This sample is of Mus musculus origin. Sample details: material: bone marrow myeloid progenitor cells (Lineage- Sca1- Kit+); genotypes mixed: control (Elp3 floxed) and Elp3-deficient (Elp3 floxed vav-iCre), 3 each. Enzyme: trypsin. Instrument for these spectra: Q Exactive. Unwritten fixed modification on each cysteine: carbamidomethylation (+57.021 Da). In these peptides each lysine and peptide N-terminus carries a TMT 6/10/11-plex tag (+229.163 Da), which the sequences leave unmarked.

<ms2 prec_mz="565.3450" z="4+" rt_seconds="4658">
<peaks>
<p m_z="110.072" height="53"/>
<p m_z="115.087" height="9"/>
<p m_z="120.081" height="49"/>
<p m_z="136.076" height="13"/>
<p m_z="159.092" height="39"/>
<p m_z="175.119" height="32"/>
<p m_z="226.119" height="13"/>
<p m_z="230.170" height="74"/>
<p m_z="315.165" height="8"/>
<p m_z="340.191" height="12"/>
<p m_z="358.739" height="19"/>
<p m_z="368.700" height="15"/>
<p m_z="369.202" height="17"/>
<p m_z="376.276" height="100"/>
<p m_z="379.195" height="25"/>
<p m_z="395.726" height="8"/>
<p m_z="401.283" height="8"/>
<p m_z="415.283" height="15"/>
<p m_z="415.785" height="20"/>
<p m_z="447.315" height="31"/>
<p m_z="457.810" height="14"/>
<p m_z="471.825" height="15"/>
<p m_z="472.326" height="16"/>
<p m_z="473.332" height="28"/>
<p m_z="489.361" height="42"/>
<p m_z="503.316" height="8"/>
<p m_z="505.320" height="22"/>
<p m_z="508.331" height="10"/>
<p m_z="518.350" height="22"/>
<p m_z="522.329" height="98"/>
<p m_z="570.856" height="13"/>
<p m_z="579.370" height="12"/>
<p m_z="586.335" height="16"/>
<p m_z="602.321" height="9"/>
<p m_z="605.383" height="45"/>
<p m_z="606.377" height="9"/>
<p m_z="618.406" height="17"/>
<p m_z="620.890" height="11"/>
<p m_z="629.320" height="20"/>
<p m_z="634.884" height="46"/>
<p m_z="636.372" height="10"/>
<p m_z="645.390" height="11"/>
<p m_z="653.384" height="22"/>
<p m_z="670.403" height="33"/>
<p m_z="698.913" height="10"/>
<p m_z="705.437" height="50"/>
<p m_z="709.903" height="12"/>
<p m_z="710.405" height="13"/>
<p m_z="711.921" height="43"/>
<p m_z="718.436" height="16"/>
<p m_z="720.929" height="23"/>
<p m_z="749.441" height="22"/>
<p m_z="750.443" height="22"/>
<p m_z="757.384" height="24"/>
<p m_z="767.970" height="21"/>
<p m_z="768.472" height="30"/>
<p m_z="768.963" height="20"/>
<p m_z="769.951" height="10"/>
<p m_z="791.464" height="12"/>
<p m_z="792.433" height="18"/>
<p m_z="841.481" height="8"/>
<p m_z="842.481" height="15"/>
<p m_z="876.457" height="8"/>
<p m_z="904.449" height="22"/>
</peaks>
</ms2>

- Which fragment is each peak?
  376.276 [y1 +K], 489.361 [y2 +I], 618.406 [y3 +E], 705.437 [y4 +S], 457.810 [b4^2], 522.329 [b5^2 +E], 570.856 [b6^2 +P], 634.884 [b7^2 +Q], 670.403 [b8^2 +A], 720.929 [b9^2 +T], 711.921 [b9-H2O^2], 768.472 [b10-H2O^2], 768.963 [b10-NH3^2], 230.170 [whole tag]

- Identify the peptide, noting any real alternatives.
  1. LDKVEPQATISEIK (prob. 0.99)

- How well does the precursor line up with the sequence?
  Calc. m/z 565.3448, error +0.3 ppm.

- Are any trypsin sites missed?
  Missed after K3; count 1.

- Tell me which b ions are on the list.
  b4, b5, b6, b7, b8 and b9.